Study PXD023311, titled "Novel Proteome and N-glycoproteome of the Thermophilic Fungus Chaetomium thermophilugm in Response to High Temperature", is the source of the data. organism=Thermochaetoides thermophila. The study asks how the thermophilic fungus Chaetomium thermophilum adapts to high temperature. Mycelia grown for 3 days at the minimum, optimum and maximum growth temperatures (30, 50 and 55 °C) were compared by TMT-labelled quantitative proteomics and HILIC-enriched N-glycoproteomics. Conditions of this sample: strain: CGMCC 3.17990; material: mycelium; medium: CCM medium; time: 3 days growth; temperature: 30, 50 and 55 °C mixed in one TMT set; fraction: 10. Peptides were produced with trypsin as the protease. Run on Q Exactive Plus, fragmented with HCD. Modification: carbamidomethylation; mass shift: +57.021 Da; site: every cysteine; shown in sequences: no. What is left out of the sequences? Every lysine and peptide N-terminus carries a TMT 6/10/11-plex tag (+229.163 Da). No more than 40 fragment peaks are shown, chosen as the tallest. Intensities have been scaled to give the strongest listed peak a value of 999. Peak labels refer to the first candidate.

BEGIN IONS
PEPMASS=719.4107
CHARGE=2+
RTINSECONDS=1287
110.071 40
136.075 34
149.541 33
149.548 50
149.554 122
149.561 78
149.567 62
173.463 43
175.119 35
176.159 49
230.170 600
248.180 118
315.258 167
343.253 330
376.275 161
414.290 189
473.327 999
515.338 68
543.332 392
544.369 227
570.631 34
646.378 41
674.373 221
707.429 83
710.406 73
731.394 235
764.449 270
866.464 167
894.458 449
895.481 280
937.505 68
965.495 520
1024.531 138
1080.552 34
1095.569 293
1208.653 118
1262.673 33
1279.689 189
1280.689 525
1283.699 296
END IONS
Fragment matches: y1 (376.275), y2 (473.327), y3 (544.369), y4 (707.429), y5 (764.449), y6 (895.481), y7 (1024.531), y8 (1095.569), b1 (343.253), b2 (414.290), b3 (543.332), b4 (674.373), b5 (731.394), b6 (894.458), b7 (965.495), a1 (315.258), a3 (515.338), a4 (646.378), a6 (866.464), a7 (937.505), precursor-H2O^2+ (710.406), imm(Y) (136.075), cleaved tag (230.170)
Best candidate: LAEMGYAPK, confident, 99%
Modifications: only the fixed ones
Precursor mass error: -2.4 ppm
Intensity explained: 76%
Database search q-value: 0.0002
Source protein: Uncharacterized protein (CTHT_0033870, G0S5W5)
Location: 98-106
Protein's organism: Chaetomium thermophilum
Observed mass: 1436.807 Da
Order taken from the database: none